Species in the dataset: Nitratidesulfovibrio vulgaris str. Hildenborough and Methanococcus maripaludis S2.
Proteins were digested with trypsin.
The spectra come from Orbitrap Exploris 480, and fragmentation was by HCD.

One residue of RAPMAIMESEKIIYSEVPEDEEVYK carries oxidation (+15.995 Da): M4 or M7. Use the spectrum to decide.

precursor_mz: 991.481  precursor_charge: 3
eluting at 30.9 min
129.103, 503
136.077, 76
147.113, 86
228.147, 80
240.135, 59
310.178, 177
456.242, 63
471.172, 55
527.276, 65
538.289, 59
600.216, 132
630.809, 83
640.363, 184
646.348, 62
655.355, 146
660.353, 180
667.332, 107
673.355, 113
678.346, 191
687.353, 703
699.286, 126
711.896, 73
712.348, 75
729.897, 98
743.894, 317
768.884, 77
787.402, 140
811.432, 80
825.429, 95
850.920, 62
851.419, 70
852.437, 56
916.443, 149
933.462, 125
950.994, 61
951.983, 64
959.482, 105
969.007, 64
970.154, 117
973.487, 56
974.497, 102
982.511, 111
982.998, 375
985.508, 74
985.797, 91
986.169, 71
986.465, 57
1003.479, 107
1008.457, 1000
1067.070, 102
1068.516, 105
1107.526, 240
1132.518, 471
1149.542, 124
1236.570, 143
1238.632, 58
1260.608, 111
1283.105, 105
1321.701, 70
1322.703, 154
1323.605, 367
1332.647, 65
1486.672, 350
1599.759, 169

The fragment evidence, b4 at 456.242, b5 at 527.276 and b6 at 640.363, agrees with M7 but not with M4. The site is M7, that is, RAPMAIM(+15.99)ESEKIIYSEVPEDEEVYK.

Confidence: near certain, 99%
Interpreted peaks: 129.103 -> y1-H2O | 136.077 -> Imm-Y | 147.113 -> y1 | 228.147 -> b2 | 310.178 -> y2 | 456.242 -> b4 | 471.172 -> int(PEDE) | 527.276 -> b5 | 538.289 -> y4 | 600.216 -> int(PEDEE) | 630.809 -> b11++ | 640.363 -> b6 | 667.332 -> y5 | 678.346 -> b12-H2O++ | 687.353 -> b12++ | 699.286 -> int(PEDEEV) | 743.894 -> b13++ | 787.402 -> b7 | 825.429 -> b14++ | 916.443 -> b8 | 933.462 -> b16++ | 970.154 -> precursor-CH4SO+++ | 982.998 -> b17++ | 1003.479 -> b9 | 1008.457 -> y8 | 1068.516 -> b10-CH4SO | 1107.526 -> y9 | 1132.518 -> b10 | 1236.570 -> y10 | 1260.608 -> b11 | 1323.605 -> y11 | 1486.672 -> y12 | 1599.759 -> y13